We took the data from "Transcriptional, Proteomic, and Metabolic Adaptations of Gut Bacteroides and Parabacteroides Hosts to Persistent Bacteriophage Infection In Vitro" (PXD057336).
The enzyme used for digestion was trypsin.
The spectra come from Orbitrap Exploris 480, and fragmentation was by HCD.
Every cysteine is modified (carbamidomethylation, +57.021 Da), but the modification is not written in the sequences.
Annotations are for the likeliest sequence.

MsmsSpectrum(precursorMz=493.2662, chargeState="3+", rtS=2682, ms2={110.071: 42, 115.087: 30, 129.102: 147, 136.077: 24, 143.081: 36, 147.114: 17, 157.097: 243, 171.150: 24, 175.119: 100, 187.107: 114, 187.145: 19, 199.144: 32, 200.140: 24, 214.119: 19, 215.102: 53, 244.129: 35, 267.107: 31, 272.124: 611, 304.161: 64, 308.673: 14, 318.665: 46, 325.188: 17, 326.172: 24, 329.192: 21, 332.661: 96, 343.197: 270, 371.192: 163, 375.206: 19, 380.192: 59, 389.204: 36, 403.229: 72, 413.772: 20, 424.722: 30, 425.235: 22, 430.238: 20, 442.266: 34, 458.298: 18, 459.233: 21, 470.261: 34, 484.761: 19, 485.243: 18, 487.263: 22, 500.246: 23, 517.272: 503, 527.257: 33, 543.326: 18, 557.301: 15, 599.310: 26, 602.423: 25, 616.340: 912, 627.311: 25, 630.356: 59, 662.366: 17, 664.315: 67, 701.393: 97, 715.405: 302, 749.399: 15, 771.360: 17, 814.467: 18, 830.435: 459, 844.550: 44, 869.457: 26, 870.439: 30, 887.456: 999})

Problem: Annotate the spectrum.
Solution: 110.071: imm. H | 175.119: y1 | 329.192: y3 | 332.661: b6++ | 389.204: b7++ | 424.722: b8++ | 430.238: y4 | 459.233: b9-H2O++ | 487.263: precursor-H2O+++ | 527.257: b5 | 543.326: y5 | 630.356: y6 | 664.315: b6 | 701.393: y7

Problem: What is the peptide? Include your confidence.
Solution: RPDASHLASLTPGR
Chance of being right: 0.99
Runners-up: none in contention
Apparently also in the isolation window: VGDVVNVER (2+, m/z 493.77): 157.097: b2 | 272.124: b3 | 304.161: y2 | 371.192: b4 | 403.229: y3 | 470.261: b5 | 517.272: y4 | 616.340: y5 | 715.405: y6 | 830.435: y7 | 887.456: y8